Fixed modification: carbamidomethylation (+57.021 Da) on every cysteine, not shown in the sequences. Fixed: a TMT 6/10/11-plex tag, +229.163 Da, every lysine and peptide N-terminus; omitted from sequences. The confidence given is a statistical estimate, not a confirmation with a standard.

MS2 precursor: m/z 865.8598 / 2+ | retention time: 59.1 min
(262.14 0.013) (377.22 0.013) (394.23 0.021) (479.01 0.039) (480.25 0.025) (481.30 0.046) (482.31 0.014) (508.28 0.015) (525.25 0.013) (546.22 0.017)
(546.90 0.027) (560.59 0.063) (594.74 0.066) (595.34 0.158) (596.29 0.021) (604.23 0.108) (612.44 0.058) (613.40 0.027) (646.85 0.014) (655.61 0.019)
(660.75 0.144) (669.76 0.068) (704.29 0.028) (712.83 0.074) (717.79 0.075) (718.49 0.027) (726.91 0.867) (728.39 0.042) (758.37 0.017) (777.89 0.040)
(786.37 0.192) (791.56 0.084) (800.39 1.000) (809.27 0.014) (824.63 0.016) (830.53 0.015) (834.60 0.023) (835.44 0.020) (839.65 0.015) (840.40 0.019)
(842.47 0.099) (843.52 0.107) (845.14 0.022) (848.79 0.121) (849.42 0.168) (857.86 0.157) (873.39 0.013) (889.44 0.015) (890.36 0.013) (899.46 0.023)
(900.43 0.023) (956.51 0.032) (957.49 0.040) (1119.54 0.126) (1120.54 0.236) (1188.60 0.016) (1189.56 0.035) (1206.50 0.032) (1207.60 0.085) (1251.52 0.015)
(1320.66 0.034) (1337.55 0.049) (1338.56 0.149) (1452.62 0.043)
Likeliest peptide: GGHMDDGGYSMNFN
Estimated probability: 98%
Modified residues: only the fixed ones; Formula: C69[13C]4H104N19[15N]O25S2; Matched intensity: 15%; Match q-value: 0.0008; Observed mass: 1729.705 Da; Peptide ends: one end was not made by the enzyme; Order not fixed by the main ion series: G1-H3, M4-D6, Y9-S10, N12-N14
Peaks accounted for: y5-17 or b4-17 = 595.34, y10 or b9 = 1119.54, b10^2+ = 604.23, b6 = 842.47, b11 = 1337.55, b3 = 481.30, b10-17 = 1189.56, b10 = 1206.50, b8 = 956.51, b7 = 899.46, y3 = 394.23, b3 M+1 = 482.31, y4 = 525.25

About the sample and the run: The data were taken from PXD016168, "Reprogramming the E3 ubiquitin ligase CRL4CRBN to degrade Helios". The sample analysed here came from Homo sapiens. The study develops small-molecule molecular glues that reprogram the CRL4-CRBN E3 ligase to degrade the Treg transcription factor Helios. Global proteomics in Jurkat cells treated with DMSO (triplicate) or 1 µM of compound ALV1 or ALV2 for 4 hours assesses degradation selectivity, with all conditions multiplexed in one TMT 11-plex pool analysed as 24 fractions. Conditions of this sample: run type: fraction series; strain: Jurkat; material: cells; health: T-cell acute lymphoblastic leukemia cell line; time: 4 hours; tmt channels: vehicle (DMSO) x3, ALV1 1 µM, ALV2 1 µM; fraction: 24. Digestion was done with trypsin. Which instrument and fragmentation? Orbitrap Fusion Lumos and CID. Fragment tolerance: 0.5 m/z.